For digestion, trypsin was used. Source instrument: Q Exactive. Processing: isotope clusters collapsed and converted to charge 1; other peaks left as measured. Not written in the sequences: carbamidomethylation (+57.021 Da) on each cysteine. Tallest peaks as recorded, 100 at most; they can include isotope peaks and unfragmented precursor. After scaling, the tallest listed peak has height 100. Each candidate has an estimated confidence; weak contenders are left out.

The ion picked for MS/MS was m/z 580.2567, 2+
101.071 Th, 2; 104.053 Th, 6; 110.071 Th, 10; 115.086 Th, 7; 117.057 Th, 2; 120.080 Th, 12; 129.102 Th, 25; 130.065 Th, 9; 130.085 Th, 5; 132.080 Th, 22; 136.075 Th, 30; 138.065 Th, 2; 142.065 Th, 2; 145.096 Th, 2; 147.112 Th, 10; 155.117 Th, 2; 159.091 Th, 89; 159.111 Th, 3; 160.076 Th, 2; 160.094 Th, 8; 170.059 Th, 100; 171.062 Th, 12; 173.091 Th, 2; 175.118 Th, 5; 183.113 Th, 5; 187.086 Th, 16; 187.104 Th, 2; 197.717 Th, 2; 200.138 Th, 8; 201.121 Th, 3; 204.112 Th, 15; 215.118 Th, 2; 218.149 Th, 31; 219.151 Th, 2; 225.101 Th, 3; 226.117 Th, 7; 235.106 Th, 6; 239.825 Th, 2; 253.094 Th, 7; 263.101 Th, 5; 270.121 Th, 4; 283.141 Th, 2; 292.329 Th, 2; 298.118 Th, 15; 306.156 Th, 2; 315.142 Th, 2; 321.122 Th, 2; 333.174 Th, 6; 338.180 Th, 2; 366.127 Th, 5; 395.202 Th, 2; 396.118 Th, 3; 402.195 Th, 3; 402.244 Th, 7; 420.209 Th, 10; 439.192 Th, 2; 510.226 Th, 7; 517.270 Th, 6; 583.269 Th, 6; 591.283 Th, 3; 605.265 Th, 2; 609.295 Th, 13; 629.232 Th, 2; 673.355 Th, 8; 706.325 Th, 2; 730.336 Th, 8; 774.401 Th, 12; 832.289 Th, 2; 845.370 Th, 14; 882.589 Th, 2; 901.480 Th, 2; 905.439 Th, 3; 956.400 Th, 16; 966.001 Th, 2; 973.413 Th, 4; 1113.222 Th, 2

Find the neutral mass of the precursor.
It comes to 1158.499 Da, via (m/z − 1.00728) × 2.

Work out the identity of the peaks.
147.112 [y1] | 218.149 [y2] | 333.174 [y3] | 420.209 [y4] | 583.269 [y5] | 730.336 [y6] | 845.370 [y7] | 973.413 [y8] | 315.142 [b2] | 129.102 [y1-H2O] | 130.085 [y1-NH3] | 200.138 [y2-H2O] | 201.121 [y2-NH3] | 402.195 [y4-H2O] | 956.400 [y8-NH3] | 298.118 [b2-NH3] | 235.106 [internal DF-CO] | 263.101 [internal DF] | 366.127 [internal YSD] | 101.071 [Imm-Q] | 120.080 [Imm-F] | 136.075 [Imm-Y] | 159.091 [Imm-W] | 160.094 [Imm-W iso1] | 219.151 [y2 iso1]

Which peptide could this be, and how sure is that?
WQDFYSDAK, 99%

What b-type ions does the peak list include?
b2.

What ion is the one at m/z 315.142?
The identity of the m/z 315.142 peak is b2: the first 2 residues (WQ), charge 1+.

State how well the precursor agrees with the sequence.
Since the calculated m/z is 580.2564, the error works out to +0.6 ppm.

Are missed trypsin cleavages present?
Zero missed sites.